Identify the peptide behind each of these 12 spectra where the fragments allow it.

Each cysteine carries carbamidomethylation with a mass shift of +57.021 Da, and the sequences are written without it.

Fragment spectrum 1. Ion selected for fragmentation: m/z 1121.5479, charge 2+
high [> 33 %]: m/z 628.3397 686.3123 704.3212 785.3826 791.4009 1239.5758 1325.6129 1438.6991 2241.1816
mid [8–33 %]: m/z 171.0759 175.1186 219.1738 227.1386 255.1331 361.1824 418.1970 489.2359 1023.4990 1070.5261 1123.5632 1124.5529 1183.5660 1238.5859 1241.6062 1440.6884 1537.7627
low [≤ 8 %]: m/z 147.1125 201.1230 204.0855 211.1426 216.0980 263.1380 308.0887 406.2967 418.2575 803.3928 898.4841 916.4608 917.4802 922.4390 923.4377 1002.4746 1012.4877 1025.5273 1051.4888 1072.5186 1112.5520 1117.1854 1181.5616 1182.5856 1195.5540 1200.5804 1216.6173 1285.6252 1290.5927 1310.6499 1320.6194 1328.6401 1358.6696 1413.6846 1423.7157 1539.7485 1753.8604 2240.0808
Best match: none found

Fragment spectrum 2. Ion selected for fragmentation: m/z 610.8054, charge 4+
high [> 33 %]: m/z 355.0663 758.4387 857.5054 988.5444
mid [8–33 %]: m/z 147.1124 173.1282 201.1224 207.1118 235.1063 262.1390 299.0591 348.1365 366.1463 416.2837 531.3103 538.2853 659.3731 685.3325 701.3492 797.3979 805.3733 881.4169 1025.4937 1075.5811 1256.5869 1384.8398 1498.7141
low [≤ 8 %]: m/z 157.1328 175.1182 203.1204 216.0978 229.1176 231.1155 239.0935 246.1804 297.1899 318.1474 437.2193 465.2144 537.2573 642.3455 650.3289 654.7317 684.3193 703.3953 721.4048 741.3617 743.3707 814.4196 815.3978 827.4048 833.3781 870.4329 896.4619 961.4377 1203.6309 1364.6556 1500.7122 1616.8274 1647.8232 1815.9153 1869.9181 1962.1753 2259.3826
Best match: TNEKVELQELNDRFAN(+0.98)YIDK (possible, 45%); TNEKVELQELN(+0.98)DRFANYIDK (possible, 45%)
The doubt is over which residue is modified.
Peak annotations (top candidate):
mz,ion
147.11,y_1+
262.14,y_2+
538.29,y_4+
1256.59,y_10+
685.33,y_11++
1498.71,y_12+
870.43,y_14++
216.10,b_2+
701.35,b_6+
805.37,y_13-NH3++
684.32,b_6-NH3+
797.40,b_7-NH3+

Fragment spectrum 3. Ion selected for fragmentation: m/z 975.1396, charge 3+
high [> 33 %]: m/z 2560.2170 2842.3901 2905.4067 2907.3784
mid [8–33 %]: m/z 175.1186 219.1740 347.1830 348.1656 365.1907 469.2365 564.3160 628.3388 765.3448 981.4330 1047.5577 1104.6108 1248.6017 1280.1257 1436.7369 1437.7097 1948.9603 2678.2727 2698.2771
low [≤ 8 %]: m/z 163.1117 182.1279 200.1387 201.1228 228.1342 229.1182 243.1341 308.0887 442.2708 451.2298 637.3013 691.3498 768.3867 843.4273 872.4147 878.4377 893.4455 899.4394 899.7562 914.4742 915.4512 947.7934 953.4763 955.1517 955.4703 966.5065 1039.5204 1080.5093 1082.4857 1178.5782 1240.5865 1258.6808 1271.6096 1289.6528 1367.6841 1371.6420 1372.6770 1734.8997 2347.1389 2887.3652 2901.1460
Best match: QVHPDTGISSK(+14.02)AM(+15.99)GIMNSFVNDIFER (unlikely, 25%); QVHP(+15.99)DTGISSK(+14.02)AMGIMNSFVNDIFER (unlikely, 5%)
The doubt is over which residue is modified.
Peak annotations (top candidate):
mz,ion
175.12,y_1+
451.23,y_3+
564.32,y_4+
1039.52,y_8+
1240.59,y_10+
1371.64,y_11+
2347.14,y_21+
1280.13,y_23++
228.13,b_2+
365.19,b_3+
899.44,b_17++
1271.61,y_23-NH3++
2678.27,y_24-H2O+
347.18,b_3-H2O+
348.17,b_3-NH3+
768.39,b_15-NH3++
200.14,a_2+

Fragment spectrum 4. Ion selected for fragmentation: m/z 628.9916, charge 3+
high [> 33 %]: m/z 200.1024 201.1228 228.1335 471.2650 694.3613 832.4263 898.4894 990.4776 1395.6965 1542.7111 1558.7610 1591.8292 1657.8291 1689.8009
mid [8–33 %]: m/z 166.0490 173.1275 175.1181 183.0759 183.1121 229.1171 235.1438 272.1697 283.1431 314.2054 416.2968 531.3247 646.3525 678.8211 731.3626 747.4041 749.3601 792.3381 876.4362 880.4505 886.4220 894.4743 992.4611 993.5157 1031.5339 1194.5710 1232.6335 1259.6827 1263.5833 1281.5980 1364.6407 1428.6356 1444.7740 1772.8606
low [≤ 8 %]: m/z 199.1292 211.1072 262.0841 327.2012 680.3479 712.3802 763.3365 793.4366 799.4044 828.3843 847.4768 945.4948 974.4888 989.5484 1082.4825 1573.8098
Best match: INVYYNEAAGNK(+14.02)YVPR (probable, 85%)
PTMs: methylation on K12
Explained intensity: 33%
Peak annotations:
mz,ion
175.12,y_1+
272.17,y_2+
847.48,y_7+
989.55,y_9+
1232.63,y_11+
1395.70,y_12+
1558.76,y_13+
1657.83,y_14+
228.13,b_2+
327.20,b_3+
211.11,b_2-NH3+
749.36,b_6-H2O+
200.10,int. AAG

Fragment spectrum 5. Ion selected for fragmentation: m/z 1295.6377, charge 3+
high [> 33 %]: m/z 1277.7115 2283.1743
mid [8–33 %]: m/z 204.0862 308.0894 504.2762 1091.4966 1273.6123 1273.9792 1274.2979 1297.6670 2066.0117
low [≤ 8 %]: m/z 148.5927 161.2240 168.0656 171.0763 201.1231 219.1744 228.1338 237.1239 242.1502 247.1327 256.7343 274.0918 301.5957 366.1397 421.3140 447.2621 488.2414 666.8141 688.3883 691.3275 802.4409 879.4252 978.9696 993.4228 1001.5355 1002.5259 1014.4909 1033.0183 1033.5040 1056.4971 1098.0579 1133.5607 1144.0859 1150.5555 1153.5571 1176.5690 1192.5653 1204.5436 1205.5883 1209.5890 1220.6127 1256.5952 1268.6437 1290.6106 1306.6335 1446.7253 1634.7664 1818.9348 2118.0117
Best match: TYGLM(+15.99)DSHAVLQISSAKPSDAGTYVCLAQNALGTAQK via the M+2 peak (possible, 50%); TYGLM(+15.99)DSHAVLQISSAKPSDAGTYVCLAQ(+0.98)NALGTAQK via the M+1 peak (unlikely, 30%); TYGLM(+15.99)DSHAVLQISSAKPSDAGTYVCLAQN(+0.98)ALGTAQK via the M+1 peak (unlikely, 5%)
Either deamidation, or the instrument picked a heavier isotope.
Peak annotations (top candidate):
mz,ion
447.26,y_4+
504.28,y_5+
688.39,y_7+
802.44,y_8+
1001.54,y_10+
1033.02,y_20++
1091.50,b_10+
1204.54,b_11+
666.81,b_12++
1818.93,b_17+
2118.01,b_20+
237.12,a_2+
1176.57,a_11+

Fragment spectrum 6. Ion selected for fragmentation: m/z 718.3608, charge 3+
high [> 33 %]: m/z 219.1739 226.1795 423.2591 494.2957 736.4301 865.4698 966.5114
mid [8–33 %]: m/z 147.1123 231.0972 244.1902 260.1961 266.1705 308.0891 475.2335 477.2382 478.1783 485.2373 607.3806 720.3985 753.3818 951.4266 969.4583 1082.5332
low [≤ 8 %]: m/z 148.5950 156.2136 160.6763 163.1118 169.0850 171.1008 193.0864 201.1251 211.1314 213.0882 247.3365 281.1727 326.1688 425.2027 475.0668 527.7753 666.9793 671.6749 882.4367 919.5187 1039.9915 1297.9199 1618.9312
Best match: unassigned

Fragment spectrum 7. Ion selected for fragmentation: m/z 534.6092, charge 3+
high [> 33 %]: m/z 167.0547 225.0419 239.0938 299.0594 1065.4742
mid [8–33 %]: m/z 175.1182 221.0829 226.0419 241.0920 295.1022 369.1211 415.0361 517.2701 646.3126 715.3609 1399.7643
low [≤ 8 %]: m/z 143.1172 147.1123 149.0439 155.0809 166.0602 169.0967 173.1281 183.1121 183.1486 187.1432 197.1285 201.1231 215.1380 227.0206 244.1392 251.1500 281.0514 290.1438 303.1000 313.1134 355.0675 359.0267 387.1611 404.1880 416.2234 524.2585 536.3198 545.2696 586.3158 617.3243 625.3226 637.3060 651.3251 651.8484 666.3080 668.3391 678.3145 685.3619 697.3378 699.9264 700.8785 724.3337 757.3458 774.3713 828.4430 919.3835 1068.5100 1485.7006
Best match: TNEK(+14.02)VELQELNDR (unlikely, 30%); TNE(+14.02)KVELQELNDR (unlikely, 10%)
The doubt is over which residue is modified.
Peak annotations (top candidate):
mz,ion
175.12,y_1+
290.14,y_2+
404.19,y_3+
517.27,y_4+
646.31,y_5+
774.37,y_6+
586.32,b_5+
715.36,b_6+
828.44,b_7+
387.16,y_3-NH3+
757.35,y_6-NH3+
1068.51,b_9-NH3+

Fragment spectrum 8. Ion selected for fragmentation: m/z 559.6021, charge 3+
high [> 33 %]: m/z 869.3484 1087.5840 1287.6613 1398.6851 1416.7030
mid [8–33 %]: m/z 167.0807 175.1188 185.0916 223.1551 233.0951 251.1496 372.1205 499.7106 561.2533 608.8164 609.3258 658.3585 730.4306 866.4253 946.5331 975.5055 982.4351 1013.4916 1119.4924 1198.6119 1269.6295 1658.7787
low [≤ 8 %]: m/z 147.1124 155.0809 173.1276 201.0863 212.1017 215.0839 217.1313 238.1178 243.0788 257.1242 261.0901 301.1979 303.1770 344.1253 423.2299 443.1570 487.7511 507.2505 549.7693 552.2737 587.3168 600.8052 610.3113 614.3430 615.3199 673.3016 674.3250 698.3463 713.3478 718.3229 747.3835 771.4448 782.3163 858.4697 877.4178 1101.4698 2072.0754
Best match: EMEAELEDERK(+14.02)QR (likely, 75%); EMEAELEDER(+14.02)KQR (unlikely, 10%)
The doubt is over which residue is modified.
Peak annotations (top candidate):
mz,ion
175.12,y_1+
303.18,y_2+
301.20,y_4++
730.43,y_5+
423.23,y_6++
487.75,y_7++
1087.58,y_8+
608.82,y_9++
1287.66,y_10+
1416.70,y_11+
261.09,b_2+
1198.61,y_9-H2O+
1398.69,y_11-H2O+
243.08,b_2-H2O+
372.12,b_3-H2O+
443.16,b_4-H2O+
233.10,a_2+
201.09,int. EA

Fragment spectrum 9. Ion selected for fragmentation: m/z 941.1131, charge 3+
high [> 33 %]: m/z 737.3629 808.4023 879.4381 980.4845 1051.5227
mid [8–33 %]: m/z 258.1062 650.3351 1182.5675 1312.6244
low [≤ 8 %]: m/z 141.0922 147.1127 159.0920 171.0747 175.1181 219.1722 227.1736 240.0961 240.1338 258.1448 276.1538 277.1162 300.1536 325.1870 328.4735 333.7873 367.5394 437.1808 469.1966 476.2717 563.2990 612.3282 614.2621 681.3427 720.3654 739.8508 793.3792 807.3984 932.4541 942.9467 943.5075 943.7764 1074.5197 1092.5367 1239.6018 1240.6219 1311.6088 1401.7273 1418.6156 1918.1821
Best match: EKLCYVALDFE(+14.02)NE(+14.02)MATAASSSSLEK (probable, 85%)
PTMs: methylation on E11 and methylation on E13
Explained intensity: 80%
Peak annotations:
mz,ion
147.11,y_1+
276.15,y_2+
476.27,y_4+
563.30,y_5+
650.34,y_6+
737.36,y_7+
808.40,y_8+
879.44,y_9+
980.48,y_10+
1051.52,y_11+
1182.57,y_12+
258.14,b_2+
793.38,b_6+
1092.54,b_9+
1239.60,b_10+
240.13,b_2-H2O+
1074.52,b_9-H2O+
739.85,b_12-H2O++
240.10,int. E(+14.02)N-H2O
258.11,int. E(+14.02)N
300.15,int. ALD
437.18,int. LCY

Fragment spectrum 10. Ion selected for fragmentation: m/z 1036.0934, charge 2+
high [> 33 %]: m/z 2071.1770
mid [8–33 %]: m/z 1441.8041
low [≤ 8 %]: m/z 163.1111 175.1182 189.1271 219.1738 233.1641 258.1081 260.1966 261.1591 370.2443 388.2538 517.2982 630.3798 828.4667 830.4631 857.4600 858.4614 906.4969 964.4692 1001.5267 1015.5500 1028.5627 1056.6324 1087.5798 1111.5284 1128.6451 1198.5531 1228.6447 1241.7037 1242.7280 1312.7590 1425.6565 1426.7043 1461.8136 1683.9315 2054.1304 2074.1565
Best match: FLEQQNK(+14.02)ILLAELEQLK (likely, 65%); FLE(+14.02)QQNKILLAELEQLK (unlikely, 20%)
The doubt is over which residue is modified.
Peak annotations (top candidate):
mz,ion
260.20,y_2+
388.25,y_3+
517.30,y_4+
630.38,y_5+
830.46,y_7+
1056.63,y_9+
261.16,b_2+
1015.55,b_8+
1128.65,b_9+
1312.76,b_11+
1441.80,b_12+
1683.93,b_14+
906.50,b_15++
370.24,y_3-H2O+
233.16,a_2+
2071.18,parent+

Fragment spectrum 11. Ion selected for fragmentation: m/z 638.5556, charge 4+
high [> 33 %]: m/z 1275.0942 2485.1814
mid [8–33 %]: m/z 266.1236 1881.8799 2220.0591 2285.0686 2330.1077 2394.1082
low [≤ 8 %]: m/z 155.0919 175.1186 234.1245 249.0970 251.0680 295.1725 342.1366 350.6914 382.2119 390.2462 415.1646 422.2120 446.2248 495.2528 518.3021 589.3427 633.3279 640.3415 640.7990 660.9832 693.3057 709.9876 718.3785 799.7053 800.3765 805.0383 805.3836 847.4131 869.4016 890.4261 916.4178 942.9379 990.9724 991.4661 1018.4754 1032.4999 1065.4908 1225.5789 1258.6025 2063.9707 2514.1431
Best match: none found

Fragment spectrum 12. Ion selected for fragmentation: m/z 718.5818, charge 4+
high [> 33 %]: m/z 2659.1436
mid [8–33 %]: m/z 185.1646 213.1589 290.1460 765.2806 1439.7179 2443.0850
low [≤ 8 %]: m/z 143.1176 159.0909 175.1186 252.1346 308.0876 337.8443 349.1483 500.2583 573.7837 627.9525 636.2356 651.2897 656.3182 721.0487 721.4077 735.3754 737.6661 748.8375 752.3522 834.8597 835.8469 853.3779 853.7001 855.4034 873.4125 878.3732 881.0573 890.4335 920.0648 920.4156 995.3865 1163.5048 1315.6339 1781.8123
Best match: LVTDLTK(+14.02)VHTECCHGDLLECADDR (unlikely, 20%); LVTDLTKVHTE(+14.02)CCHGDLLECADDR (unlikely, 5%); LVTD(+14.02)LTKVHTECCHGDLLECADDR (unlikely, 5%)
The doubt is over which residue is modified.
Peak annotations (top candidate):
mz,ion
175.12,y_1+
290.15,y_2+
636.24,y_5+
765.28,y_6+
878.37,y_7+
1163.50,y_10+
2443.09,y_20+
853.38,y_21+++
2659.14,y_22+
920.06,y_23+++
213.16,b_2+
185.16,a_2+

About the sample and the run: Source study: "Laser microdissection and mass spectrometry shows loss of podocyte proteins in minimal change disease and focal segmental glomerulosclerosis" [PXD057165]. Species: Homo sapiens. FFPE kidney sections on PEN slides, deparaffinized; glomeruli laser-microdissected; proteins extracted by heating at 98°C in Tris/zwittergent, reduced with TCEP, alkylated with iodoacetamide, digested with trypsin/LysC; label-free LC-MS/MS on Q Exactive. Protease used: trypsin. Note that the instrument was Q Exactive.